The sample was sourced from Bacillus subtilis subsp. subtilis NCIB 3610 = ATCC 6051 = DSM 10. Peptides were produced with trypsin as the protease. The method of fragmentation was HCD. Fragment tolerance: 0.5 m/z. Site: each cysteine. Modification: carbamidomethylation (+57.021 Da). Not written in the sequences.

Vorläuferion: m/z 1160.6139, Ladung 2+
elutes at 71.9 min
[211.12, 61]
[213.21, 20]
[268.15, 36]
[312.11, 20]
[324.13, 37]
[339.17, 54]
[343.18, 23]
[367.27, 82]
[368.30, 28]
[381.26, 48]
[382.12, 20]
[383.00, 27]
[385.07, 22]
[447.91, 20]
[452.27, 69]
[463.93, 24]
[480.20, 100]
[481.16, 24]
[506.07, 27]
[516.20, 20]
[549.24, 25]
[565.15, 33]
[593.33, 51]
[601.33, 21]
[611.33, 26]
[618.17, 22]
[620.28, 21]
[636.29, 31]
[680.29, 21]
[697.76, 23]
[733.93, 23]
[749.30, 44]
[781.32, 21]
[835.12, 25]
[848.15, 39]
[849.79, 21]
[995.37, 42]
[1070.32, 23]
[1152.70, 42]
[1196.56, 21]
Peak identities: [(506.07, "y4"), (620.28, "y5 +N"), (848.15, "y7 +PM"), (995.37, "y8 +F"), (211.12, "b2 +LP"), (324.13, "b3 +L"), (381.26, "b4 +G"), (480.20, "b5 +V"), (593.33, "b6 +I"), (680.29, "b7 +S"), (749.30, "b8-18"), (452.27, "a5"), (481.16, "b5 M+1")]
Proposed peptide: LPLGVISSISPFNFPMNLSMR 99%
PTMs: none; Molecular formula: C106H170N26O28S2; Calculated mass: 2319.2119 Da; Mass error: +0.6 ppm; Intensity explained: 44%; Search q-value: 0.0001; Protein: Putative aldehyde dehydrogenase AldY (aldY, P94358); Protein positions: 142-162; Measured neutral mass: 2319.213 Da; Order not fixed by the main ion series: L1-P2, S8-N13, P15-M16, L18-R21